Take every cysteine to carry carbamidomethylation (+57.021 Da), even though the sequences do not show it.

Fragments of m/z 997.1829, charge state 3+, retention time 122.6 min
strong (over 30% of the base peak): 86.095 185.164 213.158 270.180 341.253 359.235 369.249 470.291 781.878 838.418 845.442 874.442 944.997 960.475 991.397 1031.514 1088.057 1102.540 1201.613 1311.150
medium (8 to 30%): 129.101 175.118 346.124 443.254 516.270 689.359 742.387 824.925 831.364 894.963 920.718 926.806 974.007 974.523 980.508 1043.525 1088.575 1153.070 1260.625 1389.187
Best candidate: IVGVTTDELDPITADIIVAADGVNSELAR + a sodium ion in place of a proton (+21.982 Da) (site open) [highly likely]
Protein: Flavin-dependent dehydrogenase (ydiS, I3R859)
Ions assigned: 213.16 is b2+ | 1031.51 is y10+ | 341.25 is a4+ | 270.18 is b3+ | 1311.15 is y25++ | 845.44 is y8+ | 86.10 is immonium L/I | 369.25 is b4+ | 1102.54 is y11+ | 185.16 is a2+ | 470.29 is b5+ | 1201.61 is y12+ | 960.48 is y9+ | 359.24 is y3+ | 1088.06 is y21++ | 1260.63 is y24++ | 1043.53 is b10+ | 1389.19 is y27++ | 689.36 is y6+ | 346.12 is internal TDE | 175.12 is y1+ | 974.01 is y19++

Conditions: The sample was obtained from Haloferax mediterranei ATCC 33500. The study characterises the membrane proteome of the haloarchaeon Haloferax mediterranei grown anaerobically with nitrate (denitrifying conditions). Membranes were solubilised with Triton X-100 into micelles, which were enriched for denitrification enzymes by two anion-exchange chromatography steps, and the crude extract and eluates were analysed by LC-MS/MS. Experimental condition: strain: R-4 (ATCC 33500); material: membrane fraction (detergent micelles); genotype: wild type; treatment: anaerobic with 50 mM nitrate (denitrifying); time: 6 days anaerobic incubation; medium: 20% salt water with 0.5% yeast extract; extract: Triton X-100 solubilised membrane proteins; method: reversed-phase peptide LC, positive ESI QTOF, Auto MS/MS. The proteins had been digested by trypsin. Precursors were fragmented using CID.